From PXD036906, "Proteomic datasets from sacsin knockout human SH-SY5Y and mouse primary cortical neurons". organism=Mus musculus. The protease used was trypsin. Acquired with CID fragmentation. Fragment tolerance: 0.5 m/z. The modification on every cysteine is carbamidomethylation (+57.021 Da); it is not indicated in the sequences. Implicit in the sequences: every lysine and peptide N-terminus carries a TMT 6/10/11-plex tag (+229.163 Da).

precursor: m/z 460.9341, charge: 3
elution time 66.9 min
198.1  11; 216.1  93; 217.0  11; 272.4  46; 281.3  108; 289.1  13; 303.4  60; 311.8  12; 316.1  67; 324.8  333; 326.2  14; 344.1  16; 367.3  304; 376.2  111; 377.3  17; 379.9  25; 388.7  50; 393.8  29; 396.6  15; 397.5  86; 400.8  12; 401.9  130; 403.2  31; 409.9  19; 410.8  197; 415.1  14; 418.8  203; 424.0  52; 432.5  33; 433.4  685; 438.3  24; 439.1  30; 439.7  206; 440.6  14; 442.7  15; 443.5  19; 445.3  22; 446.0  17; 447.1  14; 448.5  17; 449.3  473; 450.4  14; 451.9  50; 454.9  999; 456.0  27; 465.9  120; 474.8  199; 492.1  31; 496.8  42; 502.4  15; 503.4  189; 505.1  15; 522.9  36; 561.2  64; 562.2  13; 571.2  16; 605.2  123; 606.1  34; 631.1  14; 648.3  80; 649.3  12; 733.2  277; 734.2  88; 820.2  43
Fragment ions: y(3)++ 281.3, y(4)++ 324.8, b(4)++ 367.3, y(1) 376.2, y(1) 13C 377.3, y(5)++ 388.7, b(5)++ 410.8, y(2) 433.4, y(6)++ 445.3, prec-H2O+++ 454.9, b(6)-H2O++ 465.9, b(6)++ 474.8, b(2) 492.1, b(7)++ 503.4, y(3) 561.2, y(3) 13C 562.2, b(3) 605.2, b(3) 13C 606.1, y(4) 648.3, y(4) 13C 649.3, b(4) 733.2, b(4) 13C 734.2, b(5) 820.2
Candidates, best first:
1. DFLQSQGK 0.99
Monoisotopic mass: 1379.7815 Da; Precursor error: -0.7 ppm; Precursor neutral mass: 1379.780 Da; Order not shown by the fragments: D1-F2